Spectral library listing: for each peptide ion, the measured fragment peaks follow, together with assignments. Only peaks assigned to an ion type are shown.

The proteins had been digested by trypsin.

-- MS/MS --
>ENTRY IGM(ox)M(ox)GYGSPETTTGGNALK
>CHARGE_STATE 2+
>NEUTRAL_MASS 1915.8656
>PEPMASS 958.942
Product m/z | abundance | Annotation
147.1127 | 11 | y1
318.1480 | 17 | b3
352.1000 | 4 | int GM(ox)M(ox)
458.2068 | 5 | b5-CH4SO
465.1844 | 7 | b4
502.2983 | 7 | y5
559.3192 | 14 | y6
621.2689 | 19 | b6-CH4SO
660.3651 | 17 | y7
685.2686 | 4 | b6
761.4182 | 13 | y8
765.3286 | 8 | b8-CH4SO
811.3068 | 6 | b8-H2O
862.4648 | 14 | y9
926.9439 | 11 | precursor-CH4SO++
1071.5333 | 5 | y11-NH3
1088.5566 | 100 | y11
1175.5931 | 21 | y12
1232.6100 | 63 | y13
1395.6726 | 14 | y14
1452.6958 | 17 | y15
Conf.: confident, 99%

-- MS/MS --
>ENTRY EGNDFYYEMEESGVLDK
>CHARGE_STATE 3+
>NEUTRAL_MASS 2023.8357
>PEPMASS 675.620
Product m/z | abundance | Annotation
102.0552 | 23 | a1
104.0530 | 27 | imm. M
120.0808 | 39 | imm. F
129.1022 | 30 | y1-H2O
130.0862 | 11 | y1-NH3
136.0756 | 100 | imm. Y
147.1125 | 33 | y1
244.1289 | 11 | y2-H2O
261.0899 | 13 | int EM
262.1390 | 27 | y2
283.1031 | 12 | b3-H2O
293.1123 | 18 | int YE
375.2230 | 32 | y3
398.1300 | 27 | b4-H2O
531.3132 | 20 | y5
545.1978 | 12 | b5-H2O
618.3486 | 34 | y6
726.2684 | 11 | b6
729.3747 | 11 | y7-H2O
747.3872 | 35 | y7
858.4169 | 13 | y8-H2O
876.4294 | 36 | y8
1007.4725 | 22 | y9
1136.5109 | 10 | y10
Conf.: confident, 99%

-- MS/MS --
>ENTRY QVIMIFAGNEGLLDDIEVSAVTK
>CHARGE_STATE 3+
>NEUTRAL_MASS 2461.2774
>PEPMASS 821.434
Product m/z | abundance | Annotation
120.0808 | 95 | imm. F
129.1020 | 19 | y1-H2O
147.1124 | 27 | y1
200.1389 | 19 | a2
201.1234 | 16 | y4-NH3++
228.1338 | 31 | b2
229.1175 | 21 | int LD
244.0925 | 19 | int NE
248.1606 | 32 | y2
324.1904 | 11 | b3-NH3
341.2168 | 25 | b3
347.2279 | 24 | y3
418.2657 | 24 | y4
455.2305 | 22 | b4-NH3
472.2586 | 38 | b4
505.2971 | 52 | y5
585.3401 | 30 | b5
604.3642 | 34 | y6
732.4094 | 18 | b6
733.4076 | 61 | y7
803.4435 | 10 | b7
846.4875 | 25 | y8
860.4655 | 11 | b8
961.5181 | 40 | y9
1076.5442 | 100 | y10
1160.5709 | 20 | b11
1189.6274 | 60 | y11
1359.7330 | 16 | y13
Conf.: confident, 99%

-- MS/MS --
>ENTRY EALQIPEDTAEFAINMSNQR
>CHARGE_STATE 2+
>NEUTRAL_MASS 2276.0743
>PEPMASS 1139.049
Product m/z | abundance | Annotation
201.0867 | 18 | b2
214.1547 | 8 | int LQ-CO
242.1494 | 45 | int LQ
296.1599 | 19 | b3-H2O
313.1864 | 17 | int ALQ
314.1703 | 21 | b3
424.2180 | 18 | b4-H2O
425.2025 | 7 | b4-NH3
442.2288 | 54 | b4
504.2514 | 8 | y4
527.3180 | 8 | a5
537.3027 | 7 | b5-H2O
555.3127 | 18 | b5
635.2913 | 7 | y5
643.2547 | 6 | int PEDTAE
749.3342 | 27 | y6
861.8876 | 9 | y15++
862.4123 | 14 | y7
933.4548 | 14 | y8
1080.5229 | 16 | y9
1209.5647 | 10 | y10
1280.6033 | 10 | y11
1381.6510 | 10 | y12
1496.6774 | 6 | y13
1705.7590 | 7 | y15-NH3
1722.7727 | 100 | y15
Conf.: confident, 99%